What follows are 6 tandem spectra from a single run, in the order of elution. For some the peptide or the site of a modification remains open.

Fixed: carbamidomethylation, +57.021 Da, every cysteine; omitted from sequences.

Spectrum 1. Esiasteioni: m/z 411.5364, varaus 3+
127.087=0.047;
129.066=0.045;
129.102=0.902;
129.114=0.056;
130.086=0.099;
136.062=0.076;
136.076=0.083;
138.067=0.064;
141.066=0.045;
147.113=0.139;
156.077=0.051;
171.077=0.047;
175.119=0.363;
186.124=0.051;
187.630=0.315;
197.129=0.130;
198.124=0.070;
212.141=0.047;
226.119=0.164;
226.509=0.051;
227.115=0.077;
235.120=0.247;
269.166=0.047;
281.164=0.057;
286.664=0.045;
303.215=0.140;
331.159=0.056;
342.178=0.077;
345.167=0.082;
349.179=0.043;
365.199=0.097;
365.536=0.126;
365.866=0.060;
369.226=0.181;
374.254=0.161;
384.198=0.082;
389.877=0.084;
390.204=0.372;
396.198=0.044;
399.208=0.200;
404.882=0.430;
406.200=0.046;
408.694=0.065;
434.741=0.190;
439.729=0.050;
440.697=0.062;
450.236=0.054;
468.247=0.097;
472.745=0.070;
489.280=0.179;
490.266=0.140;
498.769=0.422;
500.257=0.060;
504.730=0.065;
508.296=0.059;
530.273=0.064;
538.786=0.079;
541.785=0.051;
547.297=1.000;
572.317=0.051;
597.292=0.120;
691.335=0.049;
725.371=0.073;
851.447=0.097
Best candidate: [-17.0265]-QLKDEM[+15.9949]DAKR
Reliability: 99%
Annotation: imm(R) = 129.114 | y1+ = 175.119 | y3++ = 187.630 | a2+ = 197.129 | y2+ = 303.215 | y3+ = 374.254 | prec-CH4SO+++ = 390.204 | y7++ = 440.697 | b4-H2O+ = 450.236 | b4+ = 468.247 | y4+ = 489.280 | y5-CH4SO+ = 572.317 | b5+ = 597.292

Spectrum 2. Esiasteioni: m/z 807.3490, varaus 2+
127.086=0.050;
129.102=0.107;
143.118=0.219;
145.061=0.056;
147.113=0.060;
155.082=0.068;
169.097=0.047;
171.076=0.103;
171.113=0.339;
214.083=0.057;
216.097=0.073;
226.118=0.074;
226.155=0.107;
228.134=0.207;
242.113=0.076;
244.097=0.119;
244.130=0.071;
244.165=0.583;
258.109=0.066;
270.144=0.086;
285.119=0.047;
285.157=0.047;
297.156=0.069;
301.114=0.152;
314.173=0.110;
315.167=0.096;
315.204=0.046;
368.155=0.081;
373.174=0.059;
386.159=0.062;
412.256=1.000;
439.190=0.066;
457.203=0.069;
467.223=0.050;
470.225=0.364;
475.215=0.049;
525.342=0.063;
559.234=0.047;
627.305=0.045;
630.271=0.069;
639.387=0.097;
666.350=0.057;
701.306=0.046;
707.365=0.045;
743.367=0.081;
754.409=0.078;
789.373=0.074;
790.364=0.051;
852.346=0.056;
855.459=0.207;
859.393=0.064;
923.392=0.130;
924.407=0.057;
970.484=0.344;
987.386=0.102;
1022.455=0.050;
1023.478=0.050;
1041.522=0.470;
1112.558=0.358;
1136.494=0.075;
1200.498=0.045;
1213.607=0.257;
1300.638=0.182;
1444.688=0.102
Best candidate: DQGLNVAM[+15.9949]M[+15.9949]ADSSSR
Reliability: 90%
Annotation: a2+ = 216.097 | b3+ = 301.114 | b6+ = 627.305 | y8-CH4SO+ = 852.346 | y9-CH4SO+ = 923.392 | y9+ = 987.386 | y10-CH4SO+ = 1022.455 | y11-CH4SO+ = 1136.494 | y11+ = 1200.498

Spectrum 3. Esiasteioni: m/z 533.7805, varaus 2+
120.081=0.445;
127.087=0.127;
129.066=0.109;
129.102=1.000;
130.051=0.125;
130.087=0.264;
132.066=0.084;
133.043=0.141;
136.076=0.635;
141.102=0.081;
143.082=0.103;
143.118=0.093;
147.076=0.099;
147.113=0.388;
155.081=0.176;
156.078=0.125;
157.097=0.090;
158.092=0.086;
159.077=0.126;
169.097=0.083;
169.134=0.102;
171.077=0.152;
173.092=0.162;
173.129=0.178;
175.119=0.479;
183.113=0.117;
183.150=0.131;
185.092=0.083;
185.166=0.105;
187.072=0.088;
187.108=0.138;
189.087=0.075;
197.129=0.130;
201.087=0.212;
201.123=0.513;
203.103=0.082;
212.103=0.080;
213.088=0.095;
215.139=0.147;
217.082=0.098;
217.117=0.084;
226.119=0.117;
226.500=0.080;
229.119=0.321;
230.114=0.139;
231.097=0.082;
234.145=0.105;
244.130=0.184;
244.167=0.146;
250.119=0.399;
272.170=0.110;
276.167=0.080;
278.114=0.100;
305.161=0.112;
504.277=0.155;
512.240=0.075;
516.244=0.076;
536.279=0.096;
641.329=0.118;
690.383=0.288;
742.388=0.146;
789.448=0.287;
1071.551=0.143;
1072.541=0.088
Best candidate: NYVSTDVIR
Reliability: 40%
Annotation: imm(Y) = 136.076 | y1-NH3+ = 158.092 | y1+ = 175.119 | a2+ = 250.119 | b2+ = 278.114 | y6+ = 690.383 | y7+ = 789.448

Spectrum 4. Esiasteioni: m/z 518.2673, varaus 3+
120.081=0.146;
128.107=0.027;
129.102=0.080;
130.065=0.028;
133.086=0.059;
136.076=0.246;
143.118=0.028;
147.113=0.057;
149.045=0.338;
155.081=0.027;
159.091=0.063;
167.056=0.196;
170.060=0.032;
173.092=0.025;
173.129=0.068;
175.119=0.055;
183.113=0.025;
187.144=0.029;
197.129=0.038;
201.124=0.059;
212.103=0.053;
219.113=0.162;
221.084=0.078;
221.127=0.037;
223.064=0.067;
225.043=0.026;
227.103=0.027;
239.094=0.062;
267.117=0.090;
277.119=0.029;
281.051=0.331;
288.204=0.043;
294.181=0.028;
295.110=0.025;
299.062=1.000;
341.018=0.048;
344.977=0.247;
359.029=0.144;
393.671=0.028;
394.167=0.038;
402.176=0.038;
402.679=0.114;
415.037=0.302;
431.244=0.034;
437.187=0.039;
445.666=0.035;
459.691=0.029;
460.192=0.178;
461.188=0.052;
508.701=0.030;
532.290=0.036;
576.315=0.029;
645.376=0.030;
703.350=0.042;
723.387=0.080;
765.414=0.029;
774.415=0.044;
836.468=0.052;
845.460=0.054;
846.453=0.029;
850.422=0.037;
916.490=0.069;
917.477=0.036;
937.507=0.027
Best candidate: YMATGLAAEITHFK
Reliability: 99%
Annotation: imm(F) = 120.081 | y1-H2O+ = 129.102 | imm(Y) = 136.076 | y1+ = 147.113 | a2+ = 267.117 | y2+ = 294.181 | b2+ = 295.110 | y3+ = 431.244 | y4+ = 532.290 | y5+ = 645.376 | y6+ = 774.415 | y7+ = 845.460 | y8+ = 916.490

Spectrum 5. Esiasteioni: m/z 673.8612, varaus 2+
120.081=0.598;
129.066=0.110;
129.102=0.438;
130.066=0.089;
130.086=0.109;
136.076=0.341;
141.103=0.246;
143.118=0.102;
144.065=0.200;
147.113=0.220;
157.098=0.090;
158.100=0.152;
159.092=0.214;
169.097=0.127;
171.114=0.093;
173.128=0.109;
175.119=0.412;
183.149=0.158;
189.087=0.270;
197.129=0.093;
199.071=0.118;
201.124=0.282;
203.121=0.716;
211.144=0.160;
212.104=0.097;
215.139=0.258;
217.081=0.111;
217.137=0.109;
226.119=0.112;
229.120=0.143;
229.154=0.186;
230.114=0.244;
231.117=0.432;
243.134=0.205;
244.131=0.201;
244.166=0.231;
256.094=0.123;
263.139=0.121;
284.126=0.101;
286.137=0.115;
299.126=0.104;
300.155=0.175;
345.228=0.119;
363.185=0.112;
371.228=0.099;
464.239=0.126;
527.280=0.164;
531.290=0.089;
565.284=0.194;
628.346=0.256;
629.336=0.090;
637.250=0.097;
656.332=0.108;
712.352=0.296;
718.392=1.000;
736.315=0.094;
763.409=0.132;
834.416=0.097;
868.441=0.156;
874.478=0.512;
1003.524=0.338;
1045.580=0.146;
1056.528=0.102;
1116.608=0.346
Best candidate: MVIEGVPAEFVR
Reliability: 45%
Runners-up: MVLEGVPAEFVR, 45%
Annotation, taking the likeliest candidate: imm(F) = 120.081 | y1+ = 175.119 | a2+ = 203.121 | b2+ = 231.117 | int IEG = 300.155 | b6+ = 629.336 | y6+ = 718.392 | y8+ = 874.478 | y9+ = 1003.524 | y10+ = 1116.608

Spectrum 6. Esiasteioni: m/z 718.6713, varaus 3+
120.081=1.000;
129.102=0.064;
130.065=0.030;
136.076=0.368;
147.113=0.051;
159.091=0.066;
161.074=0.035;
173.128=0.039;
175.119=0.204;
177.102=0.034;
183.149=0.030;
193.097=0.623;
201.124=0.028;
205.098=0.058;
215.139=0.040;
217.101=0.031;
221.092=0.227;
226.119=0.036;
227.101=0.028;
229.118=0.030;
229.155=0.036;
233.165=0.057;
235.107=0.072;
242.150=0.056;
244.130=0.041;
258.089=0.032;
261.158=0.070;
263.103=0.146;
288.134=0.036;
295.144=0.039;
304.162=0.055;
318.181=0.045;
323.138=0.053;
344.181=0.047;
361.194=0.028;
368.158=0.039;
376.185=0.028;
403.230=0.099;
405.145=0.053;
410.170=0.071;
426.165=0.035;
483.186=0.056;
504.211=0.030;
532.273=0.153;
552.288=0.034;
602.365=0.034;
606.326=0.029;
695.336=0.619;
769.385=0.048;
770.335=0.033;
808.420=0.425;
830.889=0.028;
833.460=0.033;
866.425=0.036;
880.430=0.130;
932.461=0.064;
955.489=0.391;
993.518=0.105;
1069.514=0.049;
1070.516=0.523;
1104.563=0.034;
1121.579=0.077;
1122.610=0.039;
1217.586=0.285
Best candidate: GMFSALSDLYHYYGVTSSR
Reliability: 90%
Annotation: imm(F) = 120.081 | imm(Y) = 136.076 | a2+ = 161.074 | y1+ = 175.119 | y4-NH3++ = 217.101 | y7-H2O++ = 376.185 | y5-NH3+ = 532.273 | y6+ = 606.326 | y7+ = 769.385 | y14++ = 830.889 | y15++ = 866.425 | y8+ = 932.461 | y9+ = 1069.514

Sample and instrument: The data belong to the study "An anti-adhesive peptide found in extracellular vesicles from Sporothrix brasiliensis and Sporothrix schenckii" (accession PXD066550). The specimen is from Sporothrix sp. Digestion enzyme: trypsin. Recorded with HCD fragmentation (instrument: Orbitrap Exploris 480).